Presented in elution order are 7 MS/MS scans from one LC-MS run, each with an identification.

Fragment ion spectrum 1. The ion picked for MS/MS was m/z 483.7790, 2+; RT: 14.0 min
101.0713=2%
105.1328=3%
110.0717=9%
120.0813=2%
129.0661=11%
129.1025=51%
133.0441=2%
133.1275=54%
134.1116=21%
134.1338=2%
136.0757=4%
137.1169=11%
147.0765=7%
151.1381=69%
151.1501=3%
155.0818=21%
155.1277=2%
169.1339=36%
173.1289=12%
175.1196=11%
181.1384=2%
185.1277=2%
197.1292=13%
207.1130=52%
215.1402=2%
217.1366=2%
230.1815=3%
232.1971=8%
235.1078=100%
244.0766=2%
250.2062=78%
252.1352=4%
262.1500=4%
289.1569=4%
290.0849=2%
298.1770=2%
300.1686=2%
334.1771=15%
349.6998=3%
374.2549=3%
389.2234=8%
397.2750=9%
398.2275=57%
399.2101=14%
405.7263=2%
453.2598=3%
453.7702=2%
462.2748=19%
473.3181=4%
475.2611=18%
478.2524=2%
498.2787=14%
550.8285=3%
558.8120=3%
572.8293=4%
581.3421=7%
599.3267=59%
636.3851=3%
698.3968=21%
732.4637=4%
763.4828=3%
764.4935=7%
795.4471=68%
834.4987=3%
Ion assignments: 175.12 y1 +R, 262.15 y2 +S, 399.21 y3 +H, 498.28 y4 +V, 599.33 y5 +T, 300.17 y5(2+), 698.40 y6 +V, 349.70 y6(2+), 795.45 y7 +P, 398.23 y7(2+), 389.22 y7-18(2+), 252.14 b2-17, 475.26 p-17(2+), 298.18 int(PVT), 110.07 immonium H
Sequence: (+43.01)-KPVTVHSR
Posterior probability: 0.99
Monoisotopic mass: 965.5407 Da
Taxon: Homo sapiens

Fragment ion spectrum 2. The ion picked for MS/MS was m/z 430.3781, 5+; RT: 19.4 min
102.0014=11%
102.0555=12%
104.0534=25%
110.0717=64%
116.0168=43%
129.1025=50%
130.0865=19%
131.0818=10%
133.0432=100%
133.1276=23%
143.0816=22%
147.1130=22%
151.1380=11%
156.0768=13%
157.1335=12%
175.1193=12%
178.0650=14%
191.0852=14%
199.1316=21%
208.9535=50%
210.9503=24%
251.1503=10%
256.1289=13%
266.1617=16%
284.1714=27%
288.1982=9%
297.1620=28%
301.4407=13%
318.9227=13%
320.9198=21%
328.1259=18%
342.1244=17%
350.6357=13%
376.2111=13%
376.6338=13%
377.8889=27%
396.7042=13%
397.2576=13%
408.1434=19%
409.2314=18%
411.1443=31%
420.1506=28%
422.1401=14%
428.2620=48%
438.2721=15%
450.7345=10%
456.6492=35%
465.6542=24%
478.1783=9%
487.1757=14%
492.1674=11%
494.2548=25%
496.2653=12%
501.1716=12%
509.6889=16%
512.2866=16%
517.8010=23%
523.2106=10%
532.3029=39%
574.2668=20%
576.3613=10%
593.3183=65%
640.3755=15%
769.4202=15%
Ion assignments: 147.11 y1 +K, 284.17 y2 +H, 397.26 y3 +I, 199.13 y3(2+), 512.29 y4 +D, 640.38 y5 +K, 769.42 y6 +E, 450.73 y7(2+) +M, 494.25 y8(2+) +S, 574.27 y9(2+) +C(+57.02), 523.21 b4, 342.12 b5(2+) +C(+57.02), 422.14 b6(2+) +C(+57.02), 465.65 b7(2+) +S, 501.17 b8(2+) +A, 129.10 y1-18, 130.09 y1-17, 266.16 y2-18, 376.21 y6-18(2+), 456.65 b7-18(2+), 492.17 b8-18(2+), 133.04 a1, 102.06 immonium E, 104.05 immonium M, 110.07 immonium H
Sequence: C(+57.02)PQHC(+57.02)C(+57.02)SAC(+57.02)SMEKDIHK
Posterior probability: 0.99
Monoisotopic mass: 2146.8475 Da
Taxon: Homo sapiens

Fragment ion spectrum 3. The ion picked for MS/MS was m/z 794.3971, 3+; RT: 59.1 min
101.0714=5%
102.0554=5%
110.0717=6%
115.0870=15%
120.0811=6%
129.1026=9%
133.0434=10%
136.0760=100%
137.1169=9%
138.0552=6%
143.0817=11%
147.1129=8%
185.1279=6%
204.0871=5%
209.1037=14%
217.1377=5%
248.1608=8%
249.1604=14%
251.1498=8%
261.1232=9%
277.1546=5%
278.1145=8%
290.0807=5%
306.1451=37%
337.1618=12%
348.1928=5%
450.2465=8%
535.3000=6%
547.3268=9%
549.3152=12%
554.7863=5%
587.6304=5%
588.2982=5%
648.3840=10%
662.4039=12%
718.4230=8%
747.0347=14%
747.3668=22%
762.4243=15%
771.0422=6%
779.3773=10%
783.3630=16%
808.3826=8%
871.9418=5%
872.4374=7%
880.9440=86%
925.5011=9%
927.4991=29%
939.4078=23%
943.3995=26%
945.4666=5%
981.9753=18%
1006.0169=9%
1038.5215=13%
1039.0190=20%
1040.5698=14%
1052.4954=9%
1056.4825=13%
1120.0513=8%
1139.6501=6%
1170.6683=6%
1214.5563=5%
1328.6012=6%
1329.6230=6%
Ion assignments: 147.11 y1 +K, 248.16 y2 +T, 547.33 y4 +WL, 880.94 y14(2+), 981.98 y16(2+) +SD, 1038.52 y17(2+) +L, 1120.05 y18(2+) +Y, 747.03 y18(3+), 143.08 b2 +AA, 306.15 b3 +Y, 129.10 y1-18, 871.94 y14-18(2+), 872.44 y14-17(2+), 115.09 a2, 249.16 int(YL-28), 277.15 int(YL), 290.08 int(C(+57.02)E), 348.19 int(AYL), 102.06 immonium E, 133.04 immonium C(cam), 136.08 immonium Y, 747.37 y18(3+)+i, 1039.02 y17(2+)+i
Sequence: AAYLSDPRAPPC(+57.02)EYKDWLTK
Posterior probability: 0.90
Monoisotopic mass: 2380.1522 Da
Taxon: Homo sapiens

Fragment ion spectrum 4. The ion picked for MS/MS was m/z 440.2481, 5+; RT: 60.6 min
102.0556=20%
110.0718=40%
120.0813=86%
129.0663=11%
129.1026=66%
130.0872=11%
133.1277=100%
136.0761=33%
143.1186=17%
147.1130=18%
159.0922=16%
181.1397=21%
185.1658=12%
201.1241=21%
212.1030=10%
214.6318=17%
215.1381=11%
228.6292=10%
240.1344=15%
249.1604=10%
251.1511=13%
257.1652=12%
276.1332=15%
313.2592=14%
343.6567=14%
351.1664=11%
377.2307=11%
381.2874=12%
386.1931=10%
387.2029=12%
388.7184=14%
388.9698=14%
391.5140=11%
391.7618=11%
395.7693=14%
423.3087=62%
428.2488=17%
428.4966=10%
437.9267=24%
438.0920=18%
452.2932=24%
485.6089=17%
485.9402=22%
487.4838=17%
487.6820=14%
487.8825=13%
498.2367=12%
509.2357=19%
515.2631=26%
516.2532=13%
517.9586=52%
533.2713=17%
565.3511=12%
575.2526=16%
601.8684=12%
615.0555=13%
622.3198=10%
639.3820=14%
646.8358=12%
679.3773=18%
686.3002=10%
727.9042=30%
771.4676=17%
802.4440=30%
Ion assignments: 147.11 y1 +K, 639.38 y5, 802.44 y6 +Y, 679.38 y11(2+), 727.90 y12(2+) +P, 485.61 y12(3+), 517.96 y13(3+) +P, 533.27 b4, 129.10 y1-18, 130.09 y1-17, 240.13 b2-18, 387.20 b3-18, 515.26 b4-18, 102.06 a1, 509.24 int(PPNAE), 622.32 int(PPNAEL), 110.07 immonium H, 120.08 immonium F, 136.08 immonium Y, 485.94 y12(3+)+i
Sequence: EKFQIPPNAELKYELHLK
Posterior probability: 0.90
Monoisotopic mass: 2196.1943 Da
Taxon: Homo sapiens

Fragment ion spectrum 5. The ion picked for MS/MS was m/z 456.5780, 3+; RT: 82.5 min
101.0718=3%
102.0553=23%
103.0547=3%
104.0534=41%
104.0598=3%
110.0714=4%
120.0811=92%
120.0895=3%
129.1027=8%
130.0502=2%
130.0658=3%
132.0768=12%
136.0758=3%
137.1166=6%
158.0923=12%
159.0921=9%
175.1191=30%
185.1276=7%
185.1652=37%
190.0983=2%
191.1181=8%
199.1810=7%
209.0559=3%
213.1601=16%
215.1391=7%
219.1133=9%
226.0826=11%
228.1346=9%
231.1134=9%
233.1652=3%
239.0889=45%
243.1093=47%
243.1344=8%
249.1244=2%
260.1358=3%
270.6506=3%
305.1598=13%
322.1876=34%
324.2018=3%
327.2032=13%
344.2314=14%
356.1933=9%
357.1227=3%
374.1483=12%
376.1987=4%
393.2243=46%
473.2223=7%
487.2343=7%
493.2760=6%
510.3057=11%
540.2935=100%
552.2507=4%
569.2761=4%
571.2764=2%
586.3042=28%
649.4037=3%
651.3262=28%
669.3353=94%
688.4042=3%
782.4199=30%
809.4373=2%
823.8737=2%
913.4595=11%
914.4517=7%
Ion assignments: 175.12 y1 +R, 322.19 y2 +F, 393.22 y3 +A, 540.29 y4 +F, 270.65 y4(2+), 669.34 y5 +E, 782.42 y6 +L, 913.46 y7 +M, 213.16 b2 +VI, 327.20 b3 +N, 586.30 b5 +QM, 158.09 y1-17, 305.16 y2-17, 376.20 y3-17, 651.33 y5-18, 569.28 b5-17, 185.17 a2, 191.12 int(FA-28), 215.14 int(LE-28), 219.11 int(FA), 228.13 int(IN), 243.11 int(NQ), 243.13 int(LE), 356.19 int(INQ), 374.15 int(NQM), 487.23 int(INQM), 101.07 immonium Q, 102.06 immonium E, 104.05 immonium M, 120.08 immonium F
Sequence: VINQMLEFAFR
Posterior probability: 0.99
Monoisotopic mass: 1366.7067 Da

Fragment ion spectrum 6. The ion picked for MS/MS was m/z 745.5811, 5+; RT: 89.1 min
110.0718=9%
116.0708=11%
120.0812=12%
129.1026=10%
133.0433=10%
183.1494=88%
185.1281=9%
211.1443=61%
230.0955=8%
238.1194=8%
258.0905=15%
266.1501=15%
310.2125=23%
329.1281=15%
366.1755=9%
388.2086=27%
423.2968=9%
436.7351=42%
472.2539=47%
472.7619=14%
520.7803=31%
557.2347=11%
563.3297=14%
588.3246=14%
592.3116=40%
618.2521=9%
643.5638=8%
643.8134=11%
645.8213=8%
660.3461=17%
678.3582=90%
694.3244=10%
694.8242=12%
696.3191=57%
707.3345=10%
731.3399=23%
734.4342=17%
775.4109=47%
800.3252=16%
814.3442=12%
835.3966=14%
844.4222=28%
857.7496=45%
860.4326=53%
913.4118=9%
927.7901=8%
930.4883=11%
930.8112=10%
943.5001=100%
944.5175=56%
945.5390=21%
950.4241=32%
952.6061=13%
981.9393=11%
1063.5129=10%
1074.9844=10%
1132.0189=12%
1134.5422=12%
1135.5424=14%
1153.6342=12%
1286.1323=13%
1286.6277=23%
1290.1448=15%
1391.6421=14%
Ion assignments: 913.41 y17(2+), 981.94 y18(2+) +H, 1074.98 y19(2+) +W, 1286.13 y23(2+), 857.75 y23(3+), 927.79 y25(3+) +PL, 185.13 b2 +AL, 563.33 b5 +QHL, 678.36 b6 +D, 775.41 b7 +P, 388.21 b7(2+), 436.74 b8(2+) +P, 943.50 b9 +A, 472.25 b9(2+), 520.78 b10(2+) +P, 1153.63 b11 +L, 129.10 y1-18, 660.35 b6-18, 266.15 int(PPA), 310.21 int(PLV), 366.18 int(HLD), 423.30 int(LPLV), 110.07 immonium H, 133.04 immonium C(cam), 1286.63 y23(2+)+i
Sequence: ALQHLDPPAPLPLVIWHGMGDSC(+57.02)C(+57.02)NPLSMGAIKK
Posterior probability: 0.90
Monoisotopic mass: 3722.8558 Da
Taxon: Homo sapiens

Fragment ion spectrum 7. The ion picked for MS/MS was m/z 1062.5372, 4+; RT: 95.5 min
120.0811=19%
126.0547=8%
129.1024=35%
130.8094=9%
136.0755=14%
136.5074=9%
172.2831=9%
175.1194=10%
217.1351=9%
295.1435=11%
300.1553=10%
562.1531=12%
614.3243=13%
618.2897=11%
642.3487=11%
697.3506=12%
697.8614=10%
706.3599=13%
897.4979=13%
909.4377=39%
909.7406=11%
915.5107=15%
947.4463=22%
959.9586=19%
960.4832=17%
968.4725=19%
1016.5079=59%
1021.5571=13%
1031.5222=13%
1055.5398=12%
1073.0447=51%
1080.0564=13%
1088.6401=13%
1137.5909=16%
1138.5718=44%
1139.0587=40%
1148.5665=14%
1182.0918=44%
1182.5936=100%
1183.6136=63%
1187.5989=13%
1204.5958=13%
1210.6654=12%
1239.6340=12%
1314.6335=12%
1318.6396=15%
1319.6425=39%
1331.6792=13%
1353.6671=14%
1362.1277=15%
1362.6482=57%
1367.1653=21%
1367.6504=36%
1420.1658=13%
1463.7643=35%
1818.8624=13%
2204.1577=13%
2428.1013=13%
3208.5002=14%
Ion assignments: 175.12 y1 +R, 909.44 y16(2+), 959.96 y17(2+) +T, 1016.51 y18(2+) +I, 1073.04 y19(2+) +I, 1138.57 y20(2+) +M, 1182.09 y21(2+) +S, 1318.64 y23(2+) +C(+57.02)L, 1055.54 y28(3+), 1182.59 b11, 706.36 b13(2+) +QT, 1353.67 y24-17(2+), 697.35 b13-18(2+), 697.86 b13-17(2+), 120.08 immonium F
Sequence: KVQNGAEQDLVQTLSC(+57.02)LSMIITPAFAELKQQDENNASR
Posterior probability: 0.90
Monoisotopic mass: 4246.0998 Da
Taxon: Homo sapiens

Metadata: Organism of origin: Homo sapiens. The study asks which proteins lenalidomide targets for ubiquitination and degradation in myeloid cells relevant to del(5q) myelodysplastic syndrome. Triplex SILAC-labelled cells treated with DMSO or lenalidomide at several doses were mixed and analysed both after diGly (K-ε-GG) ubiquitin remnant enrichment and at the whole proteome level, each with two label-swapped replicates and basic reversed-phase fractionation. Experimental condition: extract: whole proteome; method: triplex SILAC (light/medium/heavy), basic reversed-phase fractionation, Q Exactive; silac mix: light DMSO, medium lenalidomide 1 uM, heavy lenalidomide 10 uM; fraction: 11. The digesting enzyme was trypsin. The peptide ions were fragmented by HCD.